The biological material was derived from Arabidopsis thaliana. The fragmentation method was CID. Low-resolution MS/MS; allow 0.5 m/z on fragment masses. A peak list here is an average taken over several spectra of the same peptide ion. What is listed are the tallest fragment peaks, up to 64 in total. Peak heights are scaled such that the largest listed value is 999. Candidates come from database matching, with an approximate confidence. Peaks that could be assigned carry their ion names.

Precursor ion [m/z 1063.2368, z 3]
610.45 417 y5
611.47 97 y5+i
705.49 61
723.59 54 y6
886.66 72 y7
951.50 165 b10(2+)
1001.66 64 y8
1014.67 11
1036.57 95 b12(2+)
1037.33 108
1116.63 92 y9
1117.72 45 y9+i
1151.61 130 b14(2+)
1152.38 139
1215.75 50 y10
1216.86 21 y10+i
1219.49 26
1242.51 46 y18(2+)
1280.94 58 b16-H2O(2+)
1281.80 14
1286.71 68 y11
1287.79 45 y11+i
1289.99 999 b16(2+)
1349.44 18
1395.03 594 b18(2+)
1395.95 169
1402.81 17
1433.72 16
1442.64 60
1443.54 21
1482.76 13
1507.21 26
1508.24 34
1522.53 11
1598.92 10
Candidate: [+304.2054]-WVDK[+304.2054]IYELMDAVDDYIPIPQR
Chance of being right: 0.99
Also possible: n/a
PTMs: an iTRAQ 8-plex tag on the N-terminus and an iTRAQ 8-plex tag on K4
Elemental formula: C133[13C]14H227N33[15N]2O41S
Protein: Elongation factor Tu, chloroplastic (TUFA, P17745)
Residues: 262-282
Organism: Arabidopsis thaliana
Stretches of unproven order: W1-D3, K4-D10, P17-I18, P19-R21